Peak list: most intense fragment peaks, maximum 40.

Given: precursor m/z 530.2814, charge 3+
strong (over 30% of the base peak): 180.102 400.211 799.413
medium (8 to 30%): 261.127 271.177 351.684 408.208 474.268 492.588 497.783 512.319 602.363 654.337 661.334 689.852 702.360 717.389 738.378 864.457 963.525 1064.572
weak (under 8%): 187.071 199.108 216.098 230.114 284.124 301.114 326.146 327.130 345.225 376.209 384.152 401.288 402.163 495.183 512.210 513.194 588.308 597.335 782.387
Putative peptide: IPADQTVFDKEAVR (confidence 0.99)
Modifications: none
Monoisotopic mass: 1587.8257 Da
Intensity explained: 30%
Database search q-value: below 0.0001
Precursor neutral mass: 1587.822 Da
Order not shown by the fragments: D4-Q5, A12-R14
Assignments:
284.124,int(PAD)
345.225,y3
474.268,y4
492.588,y13 3+
588.308,y10-NH3 2+
602.363,y5
654.337,y11 2+
689.852,y12 2+
717.389,y6
738.378,y13 2+
864.457,y7
963.525,y8
1064.572,y9

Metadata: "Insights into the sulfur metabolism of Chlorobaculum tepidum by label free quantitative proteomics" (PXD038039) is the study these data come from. The sample originates from Chlorobaculum tepidum TLS. Digest: trypsin. Note that fragmentation was by HCD.